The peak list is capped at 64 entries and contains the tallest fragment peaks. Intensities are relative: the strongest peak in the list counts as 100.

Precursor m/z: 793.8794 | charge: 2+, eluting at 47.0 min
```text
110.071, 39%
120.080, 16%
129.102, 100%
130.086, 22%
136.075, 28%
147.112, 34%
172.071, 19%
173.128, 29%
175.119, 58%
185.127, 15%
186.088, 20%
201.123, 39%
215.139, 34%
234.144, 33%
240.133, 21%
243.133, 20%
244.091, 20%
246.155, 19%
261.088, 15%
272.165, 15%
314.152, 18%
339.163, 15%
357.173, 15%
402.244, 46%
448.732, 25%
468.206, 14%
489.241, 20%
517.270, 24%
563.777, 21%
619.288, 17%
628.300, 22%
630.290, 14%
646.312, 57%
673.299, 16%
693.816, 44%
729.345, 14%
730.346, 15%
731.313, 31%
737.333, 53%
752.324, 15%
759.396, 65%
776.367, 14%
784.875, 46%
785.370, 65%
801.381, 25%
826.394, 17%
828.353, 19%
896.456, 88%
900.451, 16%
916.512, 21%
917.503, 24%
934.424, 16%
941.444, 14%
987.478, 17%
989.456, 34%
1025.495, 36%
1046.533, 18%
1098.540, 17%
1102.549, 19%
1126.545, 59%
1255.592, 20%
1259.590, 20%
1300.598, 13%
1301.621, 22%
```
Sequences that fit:
* LSMETEHLEDNLR, very high, 99%
Modified residues: none
Intensity explained: 54%
Protein: 39S ribosomal protein L1, mitochondrial (A0A7M7LJM4)
Protein's organism: Nasonia vitripennis
Observed mass: 1585.744 Da
Identified fragments: y1 (175.119), y3 (402.244), y4 (517.270), y5 (646.312), y6 (759.396), y7 (896.456), y7 2+ (448.732), y8 (1025.495), y9 (1126.545), y9 2+ (563.777), y10 (1255.592), y10 2+ (628.300), y11 2+ (693.816), y12 2+ (737.333), b2 (201.123), b7 (828.353), b8 (941.444), y10-H2O 2+ (619.288), b3-H2O (314.152), a2 (173.128), precursor-H2O 2+ (784.875), precursor-NH3 2+ (785.370), int LE-CO (215.139), int LE (243.133), int ME (261.088), imm(H) (110.071)

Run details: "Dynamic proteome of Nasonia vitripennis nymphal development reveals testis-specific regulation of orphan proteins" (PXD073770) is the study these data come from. The sample originates from Nasonia vitripennis. Digestion was done with trypsin. The peptides were measured on Q Exactive HF.